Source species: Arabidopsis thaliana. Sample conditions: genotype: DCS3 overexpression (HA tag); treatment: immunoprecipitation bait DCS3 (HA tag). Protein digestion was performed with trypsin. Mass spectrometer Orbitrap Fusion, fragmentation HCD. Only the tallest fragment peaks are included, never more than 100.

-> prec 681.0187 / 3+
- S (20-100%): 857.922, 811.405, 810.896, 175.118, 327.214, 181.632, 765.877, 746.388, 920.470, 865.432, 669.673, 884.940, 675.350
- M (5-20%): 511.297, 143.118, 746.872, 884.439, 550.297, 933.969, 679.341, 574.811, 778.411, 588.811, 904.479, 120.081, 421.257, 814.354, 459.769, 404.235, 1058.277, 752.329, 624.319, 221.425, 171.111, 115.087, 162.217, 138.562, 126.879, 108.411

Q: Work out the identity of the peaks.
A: 175.118 y1 +R, 421.257 y3 +FV, 550.297 y4 +E, 679.341 y5 +E, 778.411 y6 +V, 865.432 y7 +S, 765.877 y13^2+, 857.922 y15^2+ +PS, 624.319 y16^3+ +R, 171.111 b2 +GI, 327.214 b3 +R, 511.297 b5 +PS, 459.769 b9^2+, 588.811 b11^2+ +EE, 746.388 b14^2+ +SVE, 810.896 b15^2+ +E, 884.439 b16^2+ +F, 933.969 b17^2+ +V, 404.235 y3-NH3, 143.118 a2, 675.350 precursor-NH3^3+, 120.081 imm(F), 811.405 b15^2+ isotope, 884.940 b16^2+ isotope

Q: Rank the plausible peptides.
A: GIRPSPPGREESVEEFVR [99%]